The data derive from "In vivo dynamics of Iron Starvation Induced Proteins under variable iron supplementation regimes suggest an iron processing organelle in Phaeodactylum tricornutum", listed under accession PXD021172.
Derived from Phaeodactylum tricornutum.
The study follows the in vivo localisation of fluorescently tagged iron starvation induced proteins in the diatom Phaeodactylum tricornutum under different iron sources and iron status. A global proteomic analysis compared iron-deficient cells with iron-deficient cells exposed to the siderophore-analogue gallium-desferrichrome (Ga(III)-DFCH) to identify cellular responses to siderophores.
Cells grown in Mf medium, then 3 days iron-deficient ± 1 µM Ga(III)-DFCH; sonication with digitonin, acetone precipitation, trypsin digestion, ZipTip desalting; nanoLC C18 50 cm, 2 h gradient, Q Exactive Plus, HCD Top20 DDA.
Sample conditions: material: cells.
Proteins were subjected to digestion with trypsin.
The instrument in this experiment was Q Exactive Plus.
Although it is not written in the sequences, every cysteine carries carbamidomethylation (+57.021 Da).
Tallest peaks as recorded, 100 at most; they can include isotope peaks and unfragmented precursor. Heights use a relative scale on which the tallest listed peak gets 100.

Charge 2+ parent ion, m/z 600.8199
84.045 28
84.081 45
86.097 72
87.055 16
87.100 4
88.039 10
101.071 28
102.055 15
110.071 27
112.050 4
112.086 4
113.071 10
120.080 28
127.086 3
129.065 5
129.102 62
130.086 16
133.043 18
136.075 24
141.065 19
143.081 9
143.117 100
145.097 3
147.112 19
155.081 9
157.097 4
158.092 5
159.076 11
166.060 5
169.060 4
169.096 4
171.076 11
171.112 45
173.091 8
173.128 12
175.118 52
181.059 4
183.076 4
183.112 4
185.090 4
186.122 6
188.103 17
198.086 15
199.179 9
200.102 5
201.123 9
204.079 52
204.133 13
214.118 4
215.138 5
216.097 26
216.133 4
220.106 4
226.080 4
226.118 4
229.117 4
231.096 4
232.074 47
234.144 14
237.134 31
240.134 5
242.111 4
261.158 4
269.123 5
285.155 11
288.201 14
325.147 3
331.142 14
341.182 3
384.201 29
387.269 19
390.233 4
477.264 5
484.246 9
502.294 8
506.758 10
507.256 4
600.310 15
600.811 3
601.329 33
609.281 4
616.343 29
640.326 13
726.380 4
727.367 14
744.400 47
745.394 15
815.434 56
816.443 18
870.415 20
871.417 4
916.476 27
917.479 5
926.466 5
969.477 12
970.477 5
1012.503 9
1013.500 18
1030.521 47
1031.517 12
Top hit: AVNTAQNDVLR
Match confidence: secure, 99%
Close rivals: -
PTMs: none | Calculated mass: 1199.6258 Da | Share of listed intensity explained: 45% | Species: Phaeodactylum tricornutum | Observed mass: 1199.625 Da
Fragment annotation: 175.12 [y1], 288.20 [y2], 387.27 [y3], 502.29 [y4], 616.34 [y5], 744.40 [y6], 815.43 [y7], 916.48 [y8], 1030.52 [y9], 171.11 [b2], 285.16 [b3], 158.09 [y1-NH3], 726.38 [y6-H2O], 727.37 [y6-NH3], 1012.50 [y9-H2O], 1013.50 [y9-NH3], 506.76 [y9-H2O²⁺], 143.12 [a2], 84.05 [immonium Q-NH3], 86.10 [immonium L/I], 87.06 [immonium N], 88.04 [immonium D], 101.07 [immonium Q], 112.09 [immonium R-NH3], 87.10 [immonium L/I iso1], 507.26 [y9-H2O²⁺ iso1], 816.44 [y7 iso1], 917.48 [y8 iso1], 1031.52 [y9 iso1]